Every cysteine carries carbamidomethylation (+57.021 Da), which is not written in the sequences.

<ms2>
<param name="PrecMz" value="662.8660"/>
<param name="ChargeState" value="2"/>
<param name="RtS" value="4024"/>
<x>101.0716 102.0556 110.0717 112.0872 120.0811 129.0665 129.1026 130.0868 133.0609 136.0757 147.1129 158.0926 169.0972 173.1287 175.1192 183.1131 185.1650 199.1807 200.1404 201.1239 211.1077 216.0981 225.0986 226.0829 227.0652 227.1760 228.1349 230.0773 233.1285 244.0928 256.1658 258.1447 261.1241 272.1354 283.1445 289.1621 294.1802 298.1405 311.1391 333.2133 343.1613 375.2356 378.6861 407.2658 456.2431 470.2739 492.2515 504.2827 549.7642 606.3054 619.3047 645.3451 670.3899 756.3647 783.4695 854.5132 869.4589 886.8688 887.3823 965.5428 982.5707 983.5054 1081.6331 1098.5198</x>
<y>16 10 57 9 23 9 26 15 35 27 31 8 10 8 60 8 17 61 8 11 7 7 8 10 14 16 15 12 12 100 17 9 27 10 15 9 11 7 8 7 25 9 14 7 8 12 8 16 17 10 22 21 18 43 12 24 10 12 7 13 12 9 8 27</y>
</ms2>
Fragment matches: 147.1129: y1, 333.2133: y3, 470.2739: y4, 670.3899: y6, 783.4695: y7, 854.5132: y8, 982.5707: y9, 1081.6331: y10, 244.0928: b2, 343.1613: b3, 129.1026: y1-H2O, 130.0868: y1-NH3, 965.5428: y9-NH3, 226.0829: b2-H2O, 227.0652: b2-NH3, 216.0981: a2, 101.0716: immonium Q, 110.0717: immonium H
Candidates, best first:
1. DQVQAISLHSVK - 99%
Mods: none
Elemental formula: C57H97N17O19
Monoisotopic mass: 1323.7147 Da
Error: +2.1 ppm
Share of listed intensity explained: 36%
Cleavages seen: 8 of 11
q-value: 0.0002
Probably co-isolated: LIDNLHDESLR (2+, m/z 662.85): 175.1192: y1, 227.1760: b2, 375.2356: y3, 456.2431: b4, 619.3047: y5, 756.3647: y6, 1098.5198: y9

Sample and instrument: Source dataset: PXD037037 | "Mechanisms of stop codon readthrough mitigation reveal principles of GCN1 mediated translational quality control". Species in the dataset: Caenorhabditis elegans and Homo sapiens. Cleavage enzyme: trypsin. Instrument: Q Exactive HF, HCD.